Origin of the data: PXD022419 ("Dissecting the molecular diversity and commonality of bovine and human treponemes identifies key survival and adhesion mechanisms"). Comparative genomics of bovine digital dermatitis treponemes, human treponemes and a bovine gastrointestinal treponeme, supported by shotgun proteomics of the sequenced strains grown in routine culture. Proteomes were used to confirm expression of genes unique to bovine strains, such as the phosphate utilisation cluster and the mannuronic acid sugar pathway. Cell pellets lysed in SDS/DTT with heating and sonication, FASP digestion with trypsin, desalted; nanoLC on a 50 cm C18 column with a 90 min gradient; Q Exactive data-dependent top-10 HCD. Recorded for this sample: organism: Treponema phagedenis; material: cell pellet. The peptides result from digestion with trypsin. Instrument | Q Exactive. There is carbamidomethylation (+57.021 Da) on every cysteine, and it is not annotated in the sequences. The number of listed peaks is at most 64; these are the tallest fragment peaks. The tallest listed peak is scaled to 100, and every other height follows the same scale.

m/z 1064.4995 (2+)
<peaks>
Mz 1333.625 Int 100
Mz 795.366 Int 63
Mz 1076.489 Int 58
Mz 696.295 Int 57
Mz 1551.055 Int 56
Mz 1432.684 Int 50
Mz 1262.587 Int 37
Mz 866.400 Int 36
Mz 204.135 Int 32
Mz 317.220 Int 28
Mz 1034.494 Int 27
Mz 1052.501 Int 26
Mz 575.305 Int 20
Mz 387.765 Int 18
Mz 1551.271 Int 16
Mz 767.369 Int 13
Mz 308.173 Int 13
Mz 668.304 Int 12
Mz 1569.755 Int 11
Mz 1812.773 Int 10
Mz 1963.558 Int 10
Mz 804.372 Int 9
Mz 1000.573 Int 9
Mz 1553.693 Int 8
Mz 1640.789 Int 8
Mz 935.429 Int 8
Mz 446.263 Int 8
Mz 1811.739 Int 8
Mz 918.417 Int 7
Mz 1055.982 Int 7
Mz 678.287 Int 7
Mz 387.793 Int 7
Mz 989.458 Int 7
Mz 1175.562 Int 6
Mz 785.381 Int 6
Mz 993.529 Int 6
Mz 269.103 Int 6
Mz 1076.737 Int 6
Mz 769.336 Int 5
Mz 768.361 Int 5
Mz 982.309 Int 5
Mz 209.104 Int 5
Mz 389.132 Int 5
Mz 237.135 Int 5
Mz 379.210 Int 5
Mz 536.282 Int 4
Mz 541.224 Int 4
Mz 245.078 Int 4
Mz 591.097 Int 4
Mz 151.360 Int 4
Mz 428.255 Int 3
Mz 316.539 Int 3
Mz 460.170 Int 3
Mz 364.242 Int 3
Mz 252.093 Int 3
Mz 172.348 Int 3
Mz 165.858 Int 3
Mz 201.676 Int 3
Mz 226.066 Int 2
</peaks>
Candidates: {"GSDEVAHVASVSANNDEEIGK": 0.99}
Mods: none
Share of listed intensity explained: 78%
Marked peaks:
204.135,y2+
209.104,int. AH
237.135,int. HV
245.078,int. DE
308.173,int. VAH
317.220,y3+
379.210,int. AHVA
389.132,b4+
428.255,y4-H2O+
446.263,y4+
541.224,b6-H2O+
575.305,y5+
668.304,a7+
678.287,b7-H2O+
696.295,b7+
767.369,a8+
785.381,y15++
795.366,b8+
804.372,y7+
866.400,b9+
918.417,y8+
935.429,b10-H2O+
989.458,y9+
1034.494,b11-H2O+
1052.501,b11+
1055.982,p-NH3++
1076.489,y10+
1175.562,y11+
1262.587,y12+
1333.625,y13+
1432.684,y14+
1553.693,b16+
1569.755,y15+
1640.789,y16+